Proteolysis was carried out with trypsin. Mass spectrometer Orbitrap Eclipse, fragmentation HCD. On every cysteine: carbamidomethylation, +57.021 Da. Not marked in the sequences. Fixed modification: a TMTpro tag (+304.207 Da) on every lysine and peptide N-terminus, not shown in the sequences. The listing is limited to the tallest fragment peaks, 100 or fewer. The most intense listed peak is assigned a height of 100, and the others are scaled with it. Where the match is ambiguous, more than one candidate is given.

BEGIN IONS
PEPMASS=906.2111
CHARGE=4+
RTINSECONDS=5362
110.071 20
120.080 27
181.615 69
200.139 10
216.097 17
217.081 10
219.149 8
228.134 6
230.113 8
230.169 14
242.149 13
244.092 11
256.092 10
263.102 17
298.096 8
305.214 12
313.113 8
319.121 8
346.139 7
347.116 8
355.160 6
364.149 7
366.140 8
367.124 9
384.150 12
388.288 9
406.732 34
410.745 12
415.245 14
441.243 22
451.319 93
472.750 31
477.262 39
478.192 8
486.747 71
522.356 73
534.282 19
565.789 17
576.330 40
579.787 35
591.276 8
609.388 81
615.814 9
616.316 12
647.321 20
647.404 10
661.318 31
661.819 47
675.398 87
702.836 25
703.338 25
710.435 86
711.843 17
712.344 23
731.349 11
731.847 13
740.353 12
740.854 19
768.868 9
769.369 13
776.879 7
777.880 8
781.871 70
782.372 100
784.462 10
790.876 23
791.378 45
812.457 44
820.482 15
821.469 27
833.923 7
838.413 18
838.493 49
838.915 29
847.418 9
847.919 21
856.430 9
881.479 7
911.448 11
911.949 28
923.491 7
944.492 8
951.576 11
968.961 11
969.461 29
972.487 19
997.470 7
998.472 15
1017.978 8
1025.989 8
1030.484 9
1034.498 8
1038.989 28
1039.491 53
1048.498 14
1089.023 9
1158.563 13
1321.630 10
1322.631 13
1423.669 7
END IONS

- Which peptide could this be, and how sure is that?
  1. GDVVHCWYTGTLQDGTVFDTNIQTSAK: 99%

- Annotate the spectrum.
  {"Imm-H": 110.071, "Imm-F": 120.080, "NI-CO internal": 200.139, "TN internal": 216.097, "DT internal": 217.081, "NI internal": 228.134, "QT internal": 230.113, "LQ internal": 242.149, "QD internal": 244.092, "FD internal": 263.102, "HC internal": 298.096, "tag ion": 305.214, "CW-CO internal": 319.121, "FDT-H2O internal": 346.139, "CW internal": 347.116, "FDT internal": 364.149, "b5++": 406.732, "y5-H2O++": 410.745, "y1": 451.319, "b2": 477.262, "FDTN internal": 478.192, "b6++": 486.747, "y2": 522.356, "b3": 576.330, "b7++": 579.787, "y3": 609.388, "a4": 647.404, "b8++": 661.318, "b8++ 13C": 661.819, "b4": 675.398, "b9-H2O++": 702.836, "b9-H2O++ 13C": 703.338, "y4": 710.435, "b9++": 711.843, "b9++ 13C": 712.344, "b10-H2O++": 731.349, "b10-H2O++ 13C": 731.847, "b10++": 740.353, "b10++ 13C": 740.854, "b11-H2O++": 781.871, "b11-H2O++ 13C": 782.372, "a5": 784.462, "b11++": 790.876, "b5": 812.457, "y5-H2O": 820.482, "y5-NH3": 821.469, "b12-H2O++": 838.413, "y5": 838.493, "b12-H2O++ 13C": 838.915, "b12++": 847.418, "b13++": 911.448, "a6": 944.492, "y6": 951.576, "b14++": 968.961, "b6": 972.487, "b15++": 997.470, "b16-H2O++": 1038.989, "b16-NH3++": 1039.491, "b17-NH3++": 1089.023, "b7": 1158.563, "b8": 1321.630, "b8 13C": 1322.631}

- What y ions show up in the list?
  y1, y2, y3, y4, y5 and y6.

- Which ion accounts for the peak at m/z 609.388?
  m/z 609.388 represents y3, namely the last 3 residues (SAK), charge 1+.